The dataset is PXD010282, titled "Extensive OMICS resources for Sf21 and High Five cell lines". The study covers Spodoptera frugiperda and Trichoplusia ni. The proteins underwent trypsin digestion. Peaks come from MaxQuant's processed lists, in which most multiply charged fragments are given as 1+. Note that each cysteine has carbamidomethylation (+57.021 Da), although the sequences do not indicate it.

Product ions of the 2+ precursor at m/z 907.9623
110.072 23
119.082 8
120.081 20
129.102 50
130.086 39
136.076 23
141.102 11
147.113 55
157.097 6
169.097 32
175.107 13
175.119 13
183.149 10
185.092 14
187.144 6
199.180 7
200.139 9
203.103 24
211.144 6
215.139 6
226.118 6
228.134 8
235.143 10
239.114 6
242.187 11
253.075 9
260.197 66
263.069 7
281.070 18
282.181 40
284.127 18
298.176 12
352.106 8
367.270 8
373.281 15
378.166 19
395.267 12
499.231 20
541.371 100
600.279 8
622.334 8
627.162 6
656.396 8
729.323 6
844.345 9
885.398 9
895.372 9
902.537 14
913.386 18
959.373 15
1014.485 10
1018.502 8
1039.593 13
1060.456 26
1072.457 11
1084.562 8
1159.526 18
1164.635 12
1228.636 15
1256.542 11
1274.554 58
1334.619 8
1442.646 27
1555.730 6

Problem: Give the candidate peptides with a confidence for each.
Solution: TTIDDETHFVDPAILK (secure)

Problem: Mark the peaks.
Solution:
- imm H, 110.072
- imm F, 120.081
- y1-H2O, 129.102
- y1-NH3, 130.086
- PA-CO internal, 141.102
- y1, 147.113
- PA internal, 169.097
- a2, 175.107
- b2-H2O, 185.092
- TI-CO internal, 187.144
- b2, 203.103
- TI internal, 215.139
- TH internal, 239.114
- y2-H2O, 242.187
- y2, 260.197
- PAI internal, 282.181
- b3-H2O, 298.176
- y3, 373.281
- PAIL internal, 395.267
- HFVD internal, 499.231
- y5, 541.371
- y6, 656.396
- a8, 885.398
- b8-H2O, 895.372
- y8, 902.537
- b8, 913.386
- y9, 1039.593
- b9, 1060.456
- b10, 1159.526
- b11-H2O, 1256.542
- b11, 1274.554
- b13, 1442.646
- b14, 1555.730